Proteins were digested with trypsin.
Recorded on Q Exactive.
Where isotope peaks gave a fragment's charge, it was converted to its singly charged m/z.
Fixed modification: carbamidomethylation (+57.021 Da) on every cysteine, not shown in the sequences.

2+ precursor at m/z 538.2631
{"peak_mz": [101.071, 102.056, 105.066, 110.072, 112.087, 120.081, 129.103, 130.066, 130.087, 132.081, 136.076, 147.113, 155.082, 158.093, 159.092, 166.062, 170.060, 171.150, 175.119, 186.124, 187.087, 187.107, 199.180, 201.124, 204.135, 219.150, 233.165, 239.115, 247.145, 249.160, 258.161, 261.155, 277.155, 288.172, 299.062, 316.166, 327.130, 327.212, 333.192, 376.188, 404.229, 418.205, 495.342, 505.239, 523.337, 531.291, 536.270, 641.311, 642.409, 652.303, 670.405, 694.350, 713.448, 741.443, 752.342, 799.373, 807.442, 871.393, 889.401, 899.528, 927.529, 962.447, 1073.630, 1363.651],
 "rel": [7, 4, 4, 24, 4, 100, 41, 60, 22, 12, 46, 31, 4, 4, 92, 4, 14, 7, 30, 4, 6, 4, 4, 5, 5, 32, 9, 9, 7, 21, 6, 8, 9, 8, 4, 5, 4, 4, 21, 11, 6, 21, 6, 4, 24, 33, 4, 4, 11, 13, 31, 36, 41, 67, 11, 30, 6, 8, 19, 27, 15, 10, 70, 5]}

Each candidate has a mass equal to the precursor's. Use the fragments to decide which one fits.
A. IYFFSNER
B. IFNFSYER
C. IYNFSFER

The peptide is IYFFSNER (A).

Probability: 0.99
Explained peaks:
120.081: imm F
136.076: imm Y
175.119: y1
799.373: y6
418.205: y3
249.160: a2
652.303: y5
962.447: y7
277.155: b2
505.239: y4
112.087: imm R-NH3
102.056: imm E
158.093: y1-NH3